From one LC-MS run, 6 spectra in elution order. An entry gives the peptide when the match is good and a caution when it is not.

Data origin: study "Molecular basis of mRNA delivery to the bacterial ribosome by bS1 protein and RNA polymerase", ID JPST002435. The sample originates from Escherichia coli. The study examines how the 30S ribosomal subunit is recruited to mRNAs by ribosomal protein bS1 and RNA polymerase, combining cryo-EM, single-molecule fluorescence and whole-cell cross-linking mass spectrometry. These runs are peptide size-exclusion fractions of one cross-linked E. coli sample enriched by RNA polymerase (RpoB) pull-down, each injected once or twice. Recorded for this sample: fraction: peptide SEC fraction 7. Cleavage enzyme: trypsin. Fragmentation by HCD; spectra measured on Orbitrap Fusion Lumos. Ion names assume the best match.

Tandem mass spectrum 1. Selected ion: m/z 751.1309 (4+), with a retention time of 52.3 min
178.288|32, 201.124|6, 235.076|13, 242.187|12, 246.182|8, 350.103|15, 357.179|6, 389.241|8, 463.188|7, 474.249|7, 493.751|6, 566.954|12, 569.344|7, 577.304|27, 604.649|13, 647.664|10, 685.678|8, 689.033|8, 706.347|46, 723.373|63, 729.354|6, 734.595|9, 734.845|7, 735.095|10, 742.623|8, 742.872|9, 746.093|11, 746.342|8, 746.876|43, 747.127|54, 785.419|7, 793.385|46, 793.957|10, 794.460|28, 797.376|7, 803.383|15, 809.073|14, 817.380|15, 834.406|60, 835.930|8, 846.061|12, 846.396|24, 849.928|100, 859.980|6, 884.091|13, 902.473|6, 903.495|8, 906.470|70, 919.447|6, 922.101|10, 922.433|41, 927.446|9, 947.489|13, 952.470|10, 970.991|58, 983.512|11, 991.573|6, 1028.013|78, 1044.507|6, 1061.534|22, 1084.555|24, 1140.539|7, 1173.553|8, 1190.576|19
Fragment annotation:
mz,ion
246.182,y2
389.241,y3
577.304,y5
706.347,y6
834.406,y7
947.489,y8
474.249,y8(2+)
1061.534,y9
1190.576,y10
569.344,b5
785.419,b7
493.751,b9(2+)
729.354,b13(2+)
793.385,b14(2+)
849.928,b15(2+)
566.954,b15(3+)
906.470,b16(2+)
604.649,b16(3+)
970.991,b17(2+)
647.664,b17(3+)
1028.013,b18(2+)
685.678,b18(3+)
1084.555,b19(2+)
723.373,b19(3+)
809.073,b21(3+)
919.447,b24(3+)
952.470,b25(3+)
817.380,y7-NH3
1044.507,y9-NH3
746.876,precursor-NH3(4+)
357.179,int DQL
747.127,precursor-NH3(4+)+i
Candidates, best first:
1) RAVIESENSAERDQLLENLQEGME(+14.02)VK: 0.85
2) none of these: 0.15
Organism: Escherichia coli

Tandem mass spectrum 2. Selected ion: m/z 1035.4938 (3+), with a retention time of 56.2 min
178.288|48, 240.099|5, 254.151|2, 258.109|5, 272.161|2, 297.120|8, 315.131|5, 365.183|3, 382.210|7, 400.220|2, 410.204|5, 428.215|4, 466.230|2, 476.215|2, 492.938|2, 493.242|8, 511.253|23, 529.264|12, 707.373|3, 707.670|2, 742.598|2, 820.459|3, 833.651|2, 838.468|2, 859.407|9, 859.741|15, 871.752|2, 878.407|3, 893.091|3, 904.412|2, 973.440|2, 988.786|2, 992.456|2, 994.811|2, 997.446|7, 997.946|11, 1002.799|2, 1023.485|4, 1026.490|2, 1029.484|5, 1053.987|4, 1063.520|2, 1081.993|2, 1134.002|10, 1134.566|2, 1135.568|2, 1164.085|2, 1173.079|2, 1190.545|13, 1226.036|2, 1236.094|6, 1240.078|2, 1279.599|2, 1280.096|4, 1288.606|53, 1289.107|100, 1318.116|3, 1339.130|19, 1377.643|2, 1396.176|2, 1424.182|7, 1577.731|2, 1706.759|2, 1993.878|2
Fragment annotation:
mz,ion
878.407,y7
1063.520,y9
1134.566,y10
1377.643,y12
1577.731,y14
1706.759,y15
904.412,y16(2+)
1993.878,y18
997.446,y18(2+)
1053.987,y19(2+)
1134.002,y20(2+)
1190.545,y21(2+)
1240.078,y22(2+)
1288.606,y23(2+)
1339.130,y24(2+)
1424.182,y26(2+)
258.109,b2
315.131,b3
428.215,b4
529.264,b5
838.468,b8
1236.094,b23(2+)
1279.599,y23-H2O(2+)
1280.096,y23-NH3(2+)
240.099,b2-H2O
297.120,b3-H2O
410.204,b4-H2O
511.253,b5-H2O
707.373,b7-H2O
820.459,b8-H2O
400.220,a4
1029.484,precursor-H2O(3+)
254.151,int GLT-H2O
272.161,int GLT
997.946,y18(2+)+i
1135.568,y10+i
1289.107,y23(2+)+i
Candidates, best first:
1) EQGLTPVLC(+57.02)IGETEAENEAGKTE(+14.02)EVC(+57.02)AR: 0.55
2) EQGLTPVLC(+57.02)IGETEAENEAGKTEE(+14.02)VC(+57.02)AR: 0.30
3) none of these: 0.15
The fragments leave the site open.
Organism: Escherichia coli

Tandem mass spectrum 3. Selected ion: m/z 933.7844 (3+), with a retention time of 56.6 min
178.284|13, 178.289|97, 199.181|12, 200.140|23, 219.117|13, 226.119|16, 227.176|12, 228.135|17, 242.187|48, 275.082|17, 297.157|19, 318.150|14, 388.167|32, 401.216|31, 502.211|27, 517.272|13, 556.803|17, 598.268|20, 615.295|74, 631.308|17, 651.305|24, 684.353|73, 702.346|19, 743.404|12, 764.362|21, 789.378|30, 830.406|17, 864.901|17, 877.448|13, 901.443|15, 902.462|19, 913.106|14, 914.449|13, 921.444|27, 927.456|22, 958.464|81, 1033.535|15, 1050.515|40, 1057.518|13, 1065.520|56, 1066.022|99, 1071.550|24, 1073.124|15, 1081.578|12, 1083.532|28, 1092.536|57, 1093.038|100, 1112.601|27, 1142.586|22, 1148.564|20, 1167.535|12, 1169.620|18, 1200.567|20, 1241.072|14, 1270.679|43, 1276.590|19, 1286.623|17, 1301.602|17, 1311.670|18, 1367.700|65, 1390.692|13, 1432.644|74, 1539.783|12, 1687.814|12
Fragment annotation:
mz,ion
401.216,y3
631.308,y5
702.346,y6
830.406,y7
901.443,y8
958.464,y9
1071.550,y10
1142.586,y11
1367.700,y13
684.353,y13(2+)
227.176,b2
914.449,b9
1301.602,b13
651.305,b13(2+)
1432.644,b14
864.901,b17(2+)
921.444,b18(2+)
199.181,a2
297.157,int PQA
388.167,int MANA
Candidates, best first:
1) LLGSFN(+0.98)HGSMANAMPQALGAQATEPER: 0.65
2) LLGSFNHGSMAN(+0.98)AMPQALGAQATEPER: 0.10
3) none of these: 0.25
The fragments leave the site open.

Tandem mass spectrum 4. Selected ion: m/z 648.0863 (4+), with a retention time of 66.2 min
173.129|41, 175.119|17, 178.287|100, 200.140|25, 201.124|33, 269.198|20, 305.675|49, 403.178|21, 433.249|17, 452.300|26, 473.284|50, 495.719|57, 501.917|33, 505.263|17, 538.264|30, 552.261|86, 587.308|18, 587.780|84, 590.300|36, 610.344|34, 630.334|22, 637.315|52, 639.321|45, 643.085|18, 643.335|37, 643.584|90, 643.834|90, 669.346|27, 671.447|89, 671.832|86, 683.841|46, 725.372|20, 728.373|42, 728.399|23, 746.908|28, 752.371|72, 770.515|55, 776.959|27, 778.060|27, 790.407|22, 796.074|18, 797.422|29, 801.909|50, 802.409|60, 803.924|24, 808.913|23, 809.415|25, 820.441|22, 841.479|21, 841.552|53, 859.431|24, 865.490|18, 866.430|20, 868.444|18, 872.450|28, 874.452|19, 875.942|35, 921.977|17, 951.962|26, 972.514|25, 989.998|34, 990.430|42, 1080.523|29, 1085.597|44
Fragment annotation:
mz,ion
175.119,y1
473.284,y5
610.344,y6
305.675,y6(2+)
725.372,y7
505.263,y10(2+)
683.841,y13(2+)
752.371,y14(2+)
501.917,y14(3+)
808.913,y15(2+)
859.431,b7
972.514,b8
1085.597,b9
669.346,b11(2+)
790.407,b13(2+)
875.942,b15(2+)
989.998,b17(2+)
820.441,y8-H2O
643.335,precursor-H2O(4+)
643.584,precursor-NH3(4+)
643.834,precursor-NH3(4+)+i
809.415,y15(2+)+i
Candidates, best first:
1) RLALMNC(+57.02)LLHDIEGNLDHGGAIR selected as M+1: 0.99
Organism: Escherichia coli

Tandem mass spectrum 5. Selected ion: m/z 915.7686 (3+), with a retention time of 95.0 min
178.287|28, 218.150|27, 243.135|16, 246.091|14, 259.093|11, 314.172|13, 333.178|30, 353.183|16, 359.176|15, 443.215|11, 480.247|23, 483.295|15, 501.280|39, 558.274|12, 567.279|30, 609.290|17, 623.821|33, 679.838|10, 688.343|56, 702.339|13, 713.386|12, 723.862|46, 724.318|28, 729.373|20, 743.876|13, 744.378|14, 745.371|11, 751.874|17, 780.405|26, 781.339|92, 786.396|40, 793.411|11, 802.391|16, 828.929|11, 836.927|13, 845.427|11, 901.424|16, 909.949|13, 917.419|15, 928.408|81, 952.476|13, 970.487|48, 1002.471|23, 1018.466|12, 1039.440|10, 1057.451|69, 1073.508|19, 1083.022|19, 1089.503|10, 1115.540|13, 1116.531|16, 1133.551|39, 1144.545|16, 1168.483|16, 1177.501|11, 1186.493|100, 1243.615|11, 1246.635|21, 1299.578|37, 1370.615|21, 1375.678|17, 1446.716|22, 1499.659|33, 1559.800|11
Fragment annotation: no ion series assigned
Candidates, best first: no reliable match

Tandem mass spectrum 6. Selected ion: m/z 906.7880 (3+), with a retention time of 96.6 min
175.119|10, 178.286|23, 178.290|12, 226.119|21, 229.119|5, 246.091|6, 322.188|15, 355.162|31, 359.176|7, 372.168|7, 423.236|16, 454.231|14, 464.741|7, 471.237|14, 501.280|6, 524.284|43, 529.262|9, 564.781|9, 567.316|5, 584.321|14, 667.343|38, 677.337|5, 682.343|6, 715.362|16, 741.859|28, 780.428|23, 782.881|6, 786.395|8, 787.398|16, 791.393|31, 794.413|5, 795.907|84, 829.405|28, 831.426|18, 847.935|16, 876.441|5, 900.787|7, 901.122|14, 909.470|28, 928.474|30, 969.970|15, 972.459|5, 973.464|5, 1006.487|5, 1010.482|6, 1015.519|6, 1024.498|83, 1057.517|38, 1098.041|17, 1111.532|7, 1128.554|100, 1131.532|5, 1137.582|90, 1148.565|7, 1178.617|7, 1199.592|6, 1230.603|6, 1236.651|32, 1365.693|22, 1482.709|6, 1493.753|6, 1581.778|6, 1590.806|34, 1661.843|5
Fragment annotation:
mz,ion
175.119,y1
322.188,y2
423.236,y3
524.284,y4
667.343,y5
780.428,y6
909.470,y7
1024.498,y8
1137.582,y9
1236.651,y10
1365.693,y11
1493.753,y12
1590.806,y13
795.907,y13(2+)
1661.843,y14
831.426,y14(2+)
372.168,b3
471.237,b4
584.321,b5
715.362,b6
829.405,b7
928.474,b8
464.741,b8(2+)
1057.517,b9
529.262,b9(2+)
1128.554,b10
564.781,b10(2+)
677.337,b12(2+)
1482.709,b13
741.859,b13(2+)
1581.778,b14
791.393,b14(2+)
847.935,b15(2+)
969.970,b17(2+)
1098.041,b19(2+)
1148.565,b20(2+)
1006.487,y8-H2O
787.398,y13-NH3(2+)
1111.532,b10-NH3
782.881,b14-NH3(2+)
900.787,precursor-H2O(3+)
901.122,precursor-NH3(3+)
226.119,int PQ
229.119,int VE
246.091,int MN
355.162,int PQE
359.176,int LMN
454.231,int PQEV
567.316,int PQEVI
682.343,int PQEVID
Candidates, best first:
1) AHYVLMNVEAPQEVIDELE(+14.02)TTFR: 0.90
Organism: Escherichia coli